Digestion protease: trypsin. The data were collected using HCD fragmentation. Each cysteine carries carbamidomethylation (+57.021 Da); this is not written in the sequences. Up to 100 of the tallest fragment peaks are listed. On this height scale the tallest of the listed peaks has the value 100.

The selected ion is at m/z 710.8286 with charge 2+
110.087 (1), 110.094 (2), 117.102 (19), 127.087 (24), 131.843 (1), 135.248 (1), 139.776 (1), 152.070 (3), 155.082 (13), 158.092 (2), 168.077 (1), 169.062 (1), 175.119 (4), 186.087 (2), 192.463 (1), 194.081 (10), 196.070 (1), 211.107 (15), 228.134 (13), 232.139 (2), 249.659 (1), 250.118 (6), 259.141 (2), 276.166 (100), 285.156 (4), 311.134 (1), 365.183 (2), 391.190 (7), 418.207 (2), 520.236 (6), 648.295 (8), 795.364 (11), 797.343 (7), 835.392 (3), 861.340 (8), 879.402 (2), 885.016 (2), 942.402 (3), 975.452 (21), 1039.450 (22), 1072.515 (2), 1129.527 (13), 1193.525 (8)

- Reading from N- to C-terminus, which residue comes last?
  Arginine, written R.

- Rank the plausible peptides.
  VQGPPM[Oxidation]FQEDTR
Assignment confidence: secure, 99%
Close rivals: none in contention

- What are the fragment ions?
  127.09 -> int GP-28, 155.08 -> int GP, 158.09 -> y1-17, 175.12 -> y1, 186.09 -> int QG, 211.11 -> b2-17, 228.13 -> b2, 259.14 -> y2-17, 276.17 -> y2, 285.16 -> b3, 365.18 -> b4-17, 391.19 -> y3, 520.24 -> y4, 648.30 -> y5, 795.36 -> y6, 942.40 -> y7, 975.45 -> y8-64, 1039.45 -> y8, 1129.53 -> y10-64, 1193.53 -> y10

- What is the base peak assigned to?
  m/z 276.166 is identified as y2, representing the last 2 residues (TR), charge 1+.

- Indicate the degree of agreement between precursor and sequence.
  Theoretical m/z 710.8299; mass error -1.8 ppm.

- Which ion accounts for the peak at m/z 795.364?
  The m/z 795.364 peak is y6, meaning the last 6 residues (FQEDTR), charge 1+.